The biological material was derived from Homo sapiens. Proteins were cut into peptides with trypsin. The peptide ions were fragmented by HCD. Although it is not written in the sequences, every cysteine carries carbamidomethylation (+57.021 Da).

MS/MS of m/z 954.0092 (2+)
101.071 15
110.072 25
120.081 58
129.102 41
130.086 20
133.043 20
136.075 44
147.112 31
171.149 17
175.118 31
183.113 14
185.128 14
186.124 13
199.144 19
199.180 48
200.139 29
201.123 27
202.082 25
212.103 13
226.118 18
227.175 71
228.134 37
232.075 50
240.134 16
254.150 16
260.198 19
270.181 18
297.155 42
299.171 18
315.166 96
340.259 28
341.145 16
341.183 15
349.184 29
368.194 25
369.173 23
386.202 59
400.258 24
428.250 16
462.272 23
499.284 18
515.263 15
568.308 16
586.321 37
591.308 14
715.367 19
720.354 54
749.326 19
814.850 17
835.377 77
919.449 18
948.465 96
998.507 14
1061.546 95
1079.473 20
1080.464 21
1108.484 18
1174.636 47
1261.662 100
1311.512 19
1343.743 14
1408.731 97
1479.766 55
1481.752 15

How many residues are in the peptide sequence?
Number of residues: 17.

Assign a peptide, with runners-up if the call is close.
ISNLAFSLLLDEELSSR
How sure: 0.99

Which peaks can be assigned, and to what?
m/z 1261.662: y(11)
m/z 1408.731: y(12)
m/z 315.166: b(3)
m/z 948.465: y(8)
m/z 1061.546: y(9)
m/z 835.377: y(7)
m/z 227.175: int LL
m/z 386.202: int SNLA
m/z 120.081: imm F
m/z 1479.766: y(13)
m/z 720.354: y(6)
m/z 199.180: int LL-CO
m/z 1174.636: y(10)
m/z 297.155: b(3)-H2O
m/z 228.134: int NL
m/z 175.118: y(1)
m/z 200.139: int NL-CO
m/z 349.184: y(3)
m/z 340.259: int LLL
m/z 201.123: b(2)
m/z 202.082: int SN
m/z 400.258: a(4)
m/z 462.272: y(4)
m/z 715.367: b(7)-H2O
m/z 299.171: int NLA
m/z 499.284: b(5)
m/z 428.250: b(4)
m/z 591.308: y(5)
m/z 185.128: int LA
m/z 183.113: b(2)-H2O

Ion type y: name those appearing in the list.
y1, y3, y4, y5, y6, y7, y8, y9, y10, y11, y12 and y13.

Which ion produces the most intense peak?
m/z 1261.662 is due to y(11), that is, the last 11 residues (SLLLDEELSSR), charge 1+.

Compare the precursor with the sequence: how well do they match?
Compared with the calculated m/z (954.0097), the error amounts to -0.5 ppm.